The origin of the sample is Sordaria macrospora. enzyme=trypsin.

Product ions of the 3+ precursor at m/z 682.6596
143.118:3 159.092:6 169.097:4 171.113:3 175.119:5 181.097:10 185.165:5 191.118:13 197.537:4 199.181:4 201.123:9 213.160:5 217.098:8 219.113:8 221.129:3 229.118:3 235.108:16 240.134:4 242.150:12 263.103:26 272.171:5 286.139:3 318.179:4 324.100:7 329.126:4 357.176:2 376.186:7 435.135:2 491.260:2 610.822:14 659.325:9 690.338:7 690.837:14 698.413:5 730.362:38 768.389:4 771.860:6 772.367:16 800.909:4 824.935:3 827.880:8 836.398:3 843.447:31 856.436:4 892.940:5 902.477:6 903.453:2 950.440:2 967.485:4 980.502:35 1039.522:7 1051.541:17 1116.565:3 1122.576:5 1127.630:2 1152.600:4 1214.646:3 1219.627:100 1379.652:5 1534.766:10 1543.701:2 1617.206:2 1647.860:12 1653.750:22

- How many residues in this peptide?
  17 residues in total.

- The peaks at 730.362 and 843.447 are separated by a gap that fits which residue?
  The gap equals 113.085 and corresponds to leucine or isoleucine (L/I), which has a residue mass of 113.084.

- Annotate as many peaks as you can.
  1219.63 (y11) | 730.36 (y6) | 980.50 (y8) | 843.45 (y7) | 263.10 (b2) | 1653.75 (y14-NH3) | 1051.54 (y9) | 235.11 (a2) | 242.15 (internal LQ) | 201.12 (internal DL-CO) | 659.33 (y5) | 690.34 (y12^2) | 324.10 (internal YC[+57.0215]) | 376.19 (b3) | 159.09 (W immonium) | 771.86 (y13^2) | 272.17 (y2) | 175.12 (y1) | 1122.58 (y10) | 1379.65 (y12) | 329.13 (internal C[+57.0215]PA) | 240.13 (internal PAA) | 169.10 (internal PA) | 229.12 (internal DL) | 357.18 (y6-NH3^2)

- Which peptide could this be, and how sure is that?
  FDLQYC[+57.0215]PAAHIASNWPR (0.99)

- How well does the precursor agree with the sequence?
  m/z (calc) = 682.6599; error = -0.4 ppm.

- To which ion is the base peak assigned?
  It is y11 at m/z 1219.627: the last 11 residues (PAAHIASNWPR), charge 1+.

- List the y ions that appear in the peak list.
  y1, y2, y5, y6, y7, y8, y9, y10, y11, y12 and y13.